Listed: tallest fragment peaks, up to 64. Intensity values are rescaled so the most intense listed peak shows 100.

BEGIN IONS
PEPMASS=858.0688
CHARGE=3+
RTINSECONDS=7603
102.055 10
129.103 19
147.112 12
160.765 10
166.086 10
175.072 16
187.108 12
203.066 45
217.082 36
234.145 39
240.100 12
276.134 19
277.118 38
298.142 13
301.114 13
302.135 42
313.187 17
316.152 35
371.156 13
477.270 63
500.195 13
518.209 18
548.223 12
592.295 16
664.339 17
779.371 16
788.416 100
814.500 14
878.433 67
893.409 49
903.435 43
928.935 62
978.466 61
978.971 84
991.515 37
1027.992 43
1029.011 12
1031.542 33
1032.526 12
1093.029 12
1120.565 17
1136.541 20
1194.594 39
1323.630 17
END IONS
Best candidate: SDVSEVVAADEFEYKDPVDGSVSK, probability 99%
Mods: none
Molecular formula: C111H170N26O44
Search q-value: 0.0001
Order not shown by the fragments: S1-D2, S4-E5, A9-F12, P17-V18, G20-V22
Peak labels: {"788.42": "y8", "978.97": "y18++ M+1", "477.27": "y5", "928.94": "y17++", "978.47": "y18++", "893.41": "y16++", "203.07": "b2", "1027.99": "y19++", "903.44": "y9", "302.14": "b3", "1194.59": "y11", "234.15": "y2", "277.12": "EF internal", "217.08": "SE internal", "316.15": "VSE internal", "1031.54": "y10", "129.10": "y1-H2O", "518.21": "b5", "1323.63": "y12", "175.07": "a2", "592.30": "y6", "298.14": "VSE-H2O internal", "371.16": "b4-H2O", "500.20": "b5-H2O", "187.11": "VS internal", "147.11": "y1", "102.06": "Imm-E"}

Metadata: Cleaved with trypsin. Measured on Q Exactive.